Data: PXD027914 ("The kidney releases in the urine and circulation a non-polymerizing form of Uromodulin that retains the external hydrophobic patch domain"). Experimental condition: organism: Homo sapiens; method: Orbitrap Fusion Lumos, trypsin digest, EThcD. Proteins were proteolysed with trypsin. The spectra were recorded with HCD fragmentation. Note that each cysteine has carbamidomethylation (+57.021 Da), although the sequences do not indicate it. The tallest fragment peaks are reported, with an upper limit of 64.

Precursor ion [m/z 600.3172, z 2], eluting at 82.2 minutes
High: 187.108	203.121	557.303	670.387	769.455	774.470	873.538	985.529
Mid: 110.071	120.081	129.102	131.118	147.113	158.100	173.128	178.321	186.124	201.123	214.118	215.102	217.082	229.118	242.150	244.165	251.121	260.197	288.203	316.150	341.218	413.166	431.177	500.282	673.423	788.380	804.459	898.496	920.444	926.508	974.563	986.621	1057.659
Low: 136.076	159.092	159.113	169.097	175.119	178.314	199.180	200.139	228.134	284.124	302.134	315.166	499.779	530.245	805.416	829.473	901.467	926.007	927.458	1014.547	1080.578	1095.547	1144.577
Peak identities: y1 (175.119), y2 (288.203), y4 (500.282), y5 (557.303), y6 (670.387), y7 (769.455), y8 (898.496), y9 (985.529), b2 (215.102), b3 (302.134), b4 (431.177), b5 (530.245), b3-H2O (284.124), b4-H2O (413.166), a2 (187.108), internal VSE (316.150)
Potential peptides:
* DVSEVLGPDLR | almost certain, 99%
Monoisotopic mass: 1198.6194 Da
Error: +0.4 ppm
Bonds covered: 8 of 10
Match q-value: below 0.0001
Neutral mass: 1198.620 Da
Probable co-eluting peptide: IQVEGNTAIVTGIDKLK (3+, m/z 600.35): y1 (147.113), b2 (242.150), y2 (260.197), b3 (341.218), y6 (673.423), y7 (774.470), y8 (873.538), y9 (986.621), y10 (1057.659)